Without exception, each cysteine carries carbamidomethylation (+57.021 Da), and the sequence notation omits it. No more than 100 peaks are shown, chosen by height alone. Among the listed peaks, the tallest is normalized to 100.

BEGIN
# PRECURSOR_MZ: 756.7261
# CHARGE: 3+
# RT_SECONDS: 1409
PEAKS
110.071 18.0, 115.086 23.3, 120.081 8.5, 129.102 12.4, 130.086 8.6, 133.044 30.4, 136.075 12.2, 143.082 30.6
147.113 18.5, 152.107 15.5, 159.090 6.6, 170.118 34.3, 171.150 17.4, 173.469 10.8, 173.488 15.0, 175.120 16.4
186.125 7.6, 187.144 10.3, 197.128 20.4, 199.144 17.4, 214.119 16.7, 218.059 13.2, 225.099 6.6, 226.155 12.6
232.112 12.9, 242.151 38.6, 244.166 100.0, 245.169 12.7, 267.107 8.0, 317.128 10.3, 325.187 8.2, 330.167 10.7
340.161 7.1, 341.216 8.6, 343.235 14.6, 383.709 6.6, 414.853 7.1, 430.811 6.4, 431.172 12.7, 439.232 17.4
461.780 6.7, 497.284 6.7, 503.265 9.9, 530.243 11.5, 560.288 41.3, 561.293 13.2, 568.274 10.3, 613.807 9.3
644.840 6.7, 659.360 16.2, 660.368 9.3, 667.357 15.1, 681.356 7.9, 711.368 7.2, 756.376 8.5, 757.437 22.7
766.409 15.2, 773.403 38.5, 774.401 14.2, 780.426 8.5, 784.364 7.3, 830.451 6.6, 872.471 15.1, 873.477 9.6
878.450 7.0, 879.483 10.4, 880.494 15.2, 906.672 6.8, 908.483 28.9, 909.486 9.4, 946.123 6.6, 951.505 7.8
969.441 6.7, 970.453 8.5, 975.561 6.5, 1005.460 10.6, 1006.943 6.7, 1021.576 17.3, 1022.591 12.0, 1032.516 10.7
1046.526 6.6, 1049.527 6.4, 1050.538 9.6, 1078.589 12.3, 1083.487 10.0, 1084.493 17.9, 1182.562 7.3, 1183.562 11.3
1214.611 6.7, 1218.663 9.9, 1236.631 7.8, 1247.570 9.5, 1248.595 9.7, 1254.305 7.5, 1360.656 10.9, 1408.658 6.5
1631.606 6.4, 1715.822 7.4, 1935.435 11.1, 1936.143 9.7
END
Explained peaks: 147.113 = y1; 244.166 = y2; 343.235 = y3; 503.265 = y4; 560.288 = y5; 659.360 = y6; 773.403 = y7; 872.471 = y8; 1247.570 = y12; 1360.656 = y13; 143.082 = b2; 242.151 = b3; 341.216 = b4; 908.483 = b8; 1021.576 = b9; 1078.589 = b10; 129.102 = y1-H2O; 130.086 = y1-NH3; 226.155 = y2-H2O; 1218.663 = b12-H2O; 115.086 = a2; 880.494 = a8; 317.128 = VGC internal; 431.172 = NVGC internal; 439.232 = SHK[+86.0368] internal; 568.274 = ESHK[+86.0368] internal; 110.071 = imm H; 133.044 = imm C(cam); 245.169 = y2 isotope; 561.293 = y5 isotope; 660.368 = y6 isotope; 774.401 = y7 isotope; 873.477 = y8 isotope; 909.486 = b8 isotope
Top candidate: AAVVESHK[+86.0368]LGGTCVNVGCVPK
Est. probability: 0.90
Modified residues: hydroxyisobutyrylation on K8
Molecular formula: C96H162N28O31S2
Calculated mass: 2267.1402 Da
Mass error: +7.2 ppm
Bonds covered: 14 of 20
Protein: Glutathione reductase, mitochondrial (Gsr, P47791)
Position in protein: 68-88
Species: Mus musculus

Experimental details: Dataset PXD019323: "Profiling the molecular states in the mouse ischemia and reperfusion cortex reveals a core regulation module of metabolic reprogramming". Derived from Mus musculus. The peptides result from digestion with trypsin. Acquisition: HCD on Q Exactive Plus.